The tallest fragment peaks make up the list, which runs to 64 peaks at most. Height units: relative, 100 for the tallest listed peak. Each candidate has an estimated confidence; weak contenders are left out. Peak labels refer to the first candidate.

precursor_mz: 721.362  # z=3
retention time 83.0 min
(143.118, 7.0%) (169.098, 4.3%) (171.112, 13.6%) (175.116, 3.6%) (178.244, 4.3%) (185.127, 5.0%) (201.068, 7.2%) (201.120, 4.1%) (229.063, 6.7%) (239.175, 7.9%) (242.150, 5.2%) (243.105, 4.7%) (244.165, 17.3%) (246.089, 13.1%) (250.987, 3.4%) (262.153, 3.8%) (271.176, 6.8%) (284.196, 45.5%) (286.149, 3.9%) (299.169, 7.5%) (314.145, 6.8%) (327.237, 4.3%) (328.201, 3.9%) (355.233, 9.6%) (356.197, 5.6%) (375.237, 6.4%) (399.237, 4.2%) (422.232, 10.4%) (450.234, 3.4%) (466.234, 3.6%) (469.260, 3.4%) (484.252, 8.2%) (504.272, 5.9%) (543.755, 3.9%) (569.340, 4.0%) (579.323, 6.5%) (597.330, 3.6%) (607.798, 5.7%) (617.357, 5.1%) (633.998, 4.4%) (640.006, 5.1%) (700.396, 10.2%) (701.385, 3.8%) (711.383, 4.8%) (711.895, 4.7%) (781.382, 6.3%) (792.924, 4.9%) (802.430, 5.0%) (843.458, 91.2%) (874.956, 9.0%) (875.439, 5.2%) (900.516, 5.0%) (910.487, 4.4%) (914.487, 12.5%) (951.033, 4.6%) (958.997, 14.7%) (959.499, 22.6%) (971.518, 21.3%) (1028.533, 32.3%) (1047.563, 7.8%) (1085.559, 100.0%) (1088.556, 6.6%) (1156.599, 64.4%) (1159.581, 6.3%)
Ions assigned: y(2) +PK = 244.165; y(7) = 700.396; y(9) +SI = 900.516; y(10) +F = 1047.563; y(16)²⁺ = 874.956; y(17)²⁺ +A = 910.487; y(18)²⁺ +P = 958.997; b(2) +MN = 246.089; b(2)-NH3 = 229.063; y(18)²⁺ iso1 = 959.499
Peptide candidates:
1) MNPAFQTSHTFSIGSQALPK	80%

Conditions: Recorded for this sample: organism: Saccharomyces cerevisiae. The protease used was trypsin. The fragments were produced by HCD.